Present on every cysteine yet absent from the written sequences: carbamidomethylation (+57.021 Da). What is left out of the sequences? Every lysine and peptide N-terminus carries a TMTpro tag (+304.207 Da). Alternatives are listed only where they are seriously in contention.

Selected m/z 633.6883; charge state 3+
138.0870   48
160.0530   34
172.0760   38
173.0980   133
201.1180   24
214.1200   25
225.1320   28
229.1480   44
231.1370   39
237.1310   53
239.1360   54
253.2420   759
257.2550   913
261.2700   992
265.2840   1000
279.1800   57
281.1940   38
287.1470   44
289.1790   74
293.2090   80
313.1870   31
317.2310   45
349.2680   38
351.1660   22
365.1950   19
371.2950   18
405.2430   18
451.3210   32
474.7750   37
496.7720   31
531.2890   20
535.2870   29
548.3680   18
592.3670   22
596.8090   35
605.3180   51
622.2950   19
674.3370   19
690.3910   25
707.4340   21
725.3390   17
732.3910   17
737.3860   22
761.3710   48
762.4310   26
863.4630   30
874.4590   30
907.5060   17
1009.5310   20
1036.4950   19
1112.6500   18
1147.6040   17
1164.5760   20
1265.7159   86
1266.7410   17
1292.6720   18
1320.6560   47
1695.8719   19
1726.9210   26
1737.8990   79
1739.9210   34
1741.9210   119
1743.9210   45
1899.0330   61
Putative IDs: {"DRDSLTAEQQK": 0.90}
Formula: C67[13C]14H137N19[15N]4O28
Monoisotopic mass: 1898.0354 Da
Precursor mass error: +4.0 ppm
Intensity explained: 6%
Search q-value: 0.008
Order not shown by the fragments: D1-T6, A7-E8
Annotation: 451.3210 is y1 +K; 707.4340 is y3 +QQ; 907.5060 is y5 +AE; 496.7720 is b6^2+; 596.8090 is b8^2+ +AE; 1320.6560 is b9 +Q; 674.3370 is b3-NH3; 761.3710 is b4-NH3; 874.4590 is b5-NH3; 1292.6720 is a9; 1899.0330 is p

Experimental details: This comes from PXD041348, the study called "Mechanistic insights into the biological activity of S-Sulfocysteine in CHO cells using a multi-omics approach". The sample was prepared from Cricetulus griseus. Experimental condition: run type: fraction series; strain: CHO-K1 GS; material: cells; extract: tryptic peptides, high pH reversed-phase fraction; fraction: fraction 2. Protease used: trypsin. Instrument of acquisition: timsTOF Pro.